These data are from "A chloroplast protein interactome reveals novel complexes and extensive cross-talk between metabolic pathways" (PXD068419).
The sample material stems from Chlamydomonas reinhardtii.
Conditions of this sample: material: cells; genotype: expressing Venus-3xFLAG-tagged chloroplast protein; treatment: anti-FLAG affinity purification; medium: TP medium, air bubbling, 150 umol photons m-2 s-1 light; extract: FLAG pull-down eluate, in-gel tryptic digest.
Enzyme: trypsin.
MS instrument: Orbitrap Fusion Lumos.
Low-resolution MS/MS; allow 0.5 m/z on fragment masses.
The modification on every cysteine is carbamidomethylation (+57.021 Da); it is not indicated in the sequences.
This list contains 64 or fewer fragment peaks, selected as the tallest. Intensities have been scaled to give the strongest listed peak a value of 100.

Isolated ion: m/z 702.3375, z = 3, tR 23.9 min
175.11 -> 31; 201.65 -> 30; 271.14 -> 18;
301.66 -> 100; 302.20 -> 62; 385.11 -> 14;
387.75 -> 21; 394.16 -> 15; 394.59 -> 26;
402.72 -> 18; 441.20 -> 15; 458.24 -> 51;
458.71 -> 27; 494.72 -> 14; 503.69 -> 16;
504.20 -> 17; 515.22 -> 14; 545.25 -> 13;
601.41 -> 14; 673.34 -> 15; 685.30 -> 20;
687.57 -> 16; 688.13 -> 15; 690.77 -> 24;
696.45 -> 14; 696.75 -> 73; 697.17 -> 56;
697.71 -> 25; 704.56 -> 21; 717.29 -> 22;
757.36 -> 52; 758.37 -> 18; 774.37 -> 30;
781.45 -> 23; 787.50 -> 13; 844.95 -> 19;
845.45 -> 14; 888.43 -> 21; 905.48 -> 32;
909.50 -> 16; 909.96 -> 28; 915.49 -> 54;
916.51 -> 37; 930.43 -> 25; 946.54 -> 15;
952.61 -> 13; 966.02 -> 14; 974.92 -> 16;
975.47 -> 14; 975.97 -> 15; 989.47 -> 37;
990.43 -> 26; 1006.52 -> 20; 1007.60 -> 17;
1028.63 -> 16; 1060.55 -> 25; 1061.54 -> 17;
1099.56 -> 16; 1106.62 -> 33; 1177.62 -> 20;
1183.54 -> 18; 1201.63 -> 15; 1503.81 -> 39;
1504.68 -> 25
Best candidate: MREQQNQLATMGDAERAR - firm
Formula: C82H141N31O30S2; Error: +0.2 ppm; Matched intensity: 56%; Bonds covered: 14 of 17; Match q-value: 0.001; Taxon: Chlamydomonas reinhardtii; Precursor neutral mass: 2103.991 Da
Assignments:
175.11 -> 31 = y1+; 201.65 -> 30 = y3++; 271.14 -> 18 = b2-NH3+;
301.66 -> 100 = y5++; 302.20 -> 62 = ?; 385.11 -> 14 = ?;
387.75 -> 21 = y7++; 394.16 -> 15 = ?; 394.59 -> 26 = b6++;
402.72 -> 18 = ?; 441.20 -> 15 = ?; 458.24 -> 51 = b7++;
458.71 -> 27 = ?; 494.72 -> 14 = ?; 503.69 -> 16 = ?;
504.20 -> 17 = y9++; 515.22 -> 14 = ?; 545.25 -> 13 = b4+;
601.41 -> 14 = ?; 673.34 -> 15 = b5+; 685.30 -> 20 = ?;
687.57 -> 16 = ?; 688.13 -> 15 = ?; 690.77 -> 24 = ?;
696.45 -> 14 = ?; 696.75 -> 73 = precursor-H2O+++; 697.17 -> 56 = ?;
697.71 -> 25 = ?; 704.56 -> 21 = ?; 717.29 -> 22 = y6+ or y13++;
757.36 -> 52 = y7-NH3+; 758.37 -> 18 = y7-NH3+ isotope; 774.37 -> 30 = y7+;
781.45 -> 23 = ?; 787.50 -> 13 = b6+; 844.95 -> 19 = y15++;
845.45 -> 14 = ?; 888.43 -> 21 = y8-NH3+; 905.48 -> 32 = y8+;
909.50 -> 16 = y16++; 909.96 -> 28 = ?; 915.49 -> 54 = b7+;
916.51 -> 37 = b7+ isotope; 930.43 -> 25 = b16++; 946.54 -> 15 = ?;
952.61 -> 13 = ?; 966.02 -> 14 = b17++; 974.92 -> 16 = ?;
975.47 -> 14 = ?; 975.97 -> 15 = ?; 989.47 -> 37 = ?;
990.43 -> 26 = ?; 1006.52 -> 20 = y9+; 1007.60 -> 17 = ?;
1028.63 -> 16 = b8+; 1060.55 -> 25 = y10-NH3+; 1061.54 -> 17 = y10-NH3+ isotope;
1099.56 -> 16 = b9+; 1106.62 -> 33 = ?; 1177.62 -> 20 = ?;
1183.54 -> 18 = ?; 1201.63 -> 15 = ?; 1503.81 -> 39 = b13+;
1504.68 -> 25 = b13+ isotope